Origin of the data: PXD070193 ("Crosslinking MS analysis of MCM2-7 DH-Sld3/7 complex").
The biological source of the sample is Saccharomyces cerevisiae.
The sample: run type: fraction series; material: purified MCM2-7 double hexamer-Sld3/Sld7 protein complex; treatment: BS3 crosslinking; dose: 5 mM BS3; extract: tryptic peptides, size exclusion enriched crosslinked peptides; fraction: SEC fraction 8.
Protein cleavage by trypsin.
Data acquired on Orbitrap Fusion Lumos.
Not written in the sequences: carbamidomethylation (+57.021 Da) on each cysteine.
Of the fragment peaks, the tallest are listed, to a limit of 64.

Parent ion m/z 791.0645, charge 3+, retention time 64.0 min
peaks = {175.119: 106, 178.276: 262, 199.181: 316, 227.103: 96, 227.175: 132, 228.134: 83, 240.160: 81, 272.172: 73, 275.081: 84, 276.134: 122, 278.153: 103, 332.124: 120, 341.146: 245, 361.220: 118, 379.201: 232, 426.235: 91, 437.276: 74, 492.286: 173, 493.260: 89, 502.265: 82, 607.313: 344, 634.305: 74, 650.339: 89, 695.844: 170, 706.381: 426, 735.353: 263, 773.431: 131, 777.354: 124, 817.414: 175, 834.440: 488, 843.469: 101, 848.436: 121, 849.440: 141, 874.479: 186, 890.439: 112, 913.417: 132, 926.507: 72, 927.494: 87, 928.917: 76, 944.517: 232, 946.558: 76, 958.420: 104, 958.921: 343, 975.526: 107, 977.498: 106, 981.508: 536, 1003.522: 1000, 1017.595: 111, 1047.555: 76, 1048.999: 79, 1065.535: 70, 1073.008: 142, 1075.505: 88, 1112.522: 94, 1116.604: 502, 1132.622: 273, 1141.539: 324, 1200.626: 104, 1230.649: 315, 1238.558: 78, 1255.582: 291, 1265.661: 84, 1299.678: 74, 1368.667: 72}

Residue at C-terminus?
K, lysine.

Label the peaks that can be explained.
y2 = 278.153 | y3 = 379.201 | y4 = 492.286 | y5 = 607.313 | y6 = 706.381 | y7 = 834.440 | y8 = 981.508 | y9 = 1141.539 | y10 = 1255.582 | y11 = 1368.667 | y17²⁺ = 1073.008 | b2 = 227.175 | b6 = 773.431 | b7 = 874.479 | b8 = 1003.522 | b8²⁺ = 502.265 | b9 = 1116.604 | b10 = 1230.649 | b11²⁺ = 695.844 | y7-NH3 = 817.414 | y10-NH3 = 1238.558 | b8-H2O²⁺ = 493.260 | a2 = 199.181 | a8 = 975.526 | int(LN) = 228.134 | int(NC) = 275.081 | int(FQ) = 276.134

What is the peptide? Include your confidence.
IIFRENTELNCFQVDLTMK
How sure: 0.99

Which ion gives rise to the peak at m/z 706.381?
Ion: y6. m/z: 706.381. Corresponds to the last 6 residues (VDLTMK), charge 1+.

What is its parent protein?
Mitochondrial morphogenesis protein SLD7 (SLD7, Q08457), residues 108 to 126.